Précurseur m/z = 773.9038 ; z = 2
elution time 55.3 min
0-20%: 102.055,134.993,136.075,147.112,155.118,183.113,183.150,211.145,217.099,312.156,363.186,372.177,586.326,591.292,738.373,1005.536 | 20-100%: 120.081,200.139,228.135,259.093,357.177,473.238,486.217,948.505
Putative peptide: [+57.0215]-GLEEIPIFDISEK
Estimated confidence: 70%
Peak labels:
200.139 a2
948.505 y8
228.135 b2
486.217 b4
259.093 int(EE)
473.238 int(PIFD)
120.081 imm(F)
357.177 b3
363.186 y3
372.177 int(LEE)
183.150 int(IP-28)
211.145 int(IP)
586.326 int(PIFDI)
738.373 y6
591.292 y5
147.112 y1
102.055 imm(E)

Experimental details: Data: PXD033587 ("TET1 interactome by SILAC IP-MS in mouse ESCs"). Material from Mus musculus was analysed. Sample details: material: embryonic stem cells; silac mix: Tet1 FLAG IP (light) vs empty vector IP (heavy). Protein cleavage by trypsin. The instrument in this experiment was LTQ Orbitrap Velos; ions were fragmented by HCD.